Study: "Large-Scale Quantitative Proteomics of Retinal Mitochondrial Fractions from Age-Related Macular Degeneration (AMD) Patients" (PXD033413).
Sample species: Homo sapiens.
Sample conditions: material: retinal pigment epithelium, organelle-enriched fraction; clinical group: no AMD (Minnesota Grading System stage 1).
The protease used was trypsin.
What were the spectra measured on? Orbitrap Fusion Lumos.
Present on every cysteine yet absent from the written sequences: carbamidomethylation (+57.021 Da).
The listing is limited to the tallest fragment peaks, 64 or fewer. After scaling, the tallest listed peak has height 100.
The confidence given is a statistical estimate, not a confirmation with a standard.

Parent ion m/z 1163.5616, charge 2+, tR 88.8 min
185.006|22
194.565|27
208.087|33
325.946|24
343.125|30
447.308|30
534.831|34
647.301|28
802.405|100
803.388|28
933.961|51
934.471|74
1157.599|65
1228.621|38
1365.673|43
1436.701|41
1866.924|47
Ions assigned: y7 (802.405); y11 (1157.599); y12 (1228.621); y13 (1365.673); y14 (1436.701); y17 (1866.924); y17++ (933.961); y15-NH3++ (803.388); b4-H2O (343.125); y17++ 13C (934.471)
Leading candidate: SDGTVPFWAHAGNAIPSSDQIR
Conf.: 0.90
Not ruled out: none in contention
Modified residues: none | Elemental formula: C102H152N30O33 | Mass error: -2.2 ppm | Backbone bonds with an ion: 6 of 21 | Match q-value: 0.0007 | Precursor neutral mass: 2325.109 Da | Termini: one end was not made by the enzyme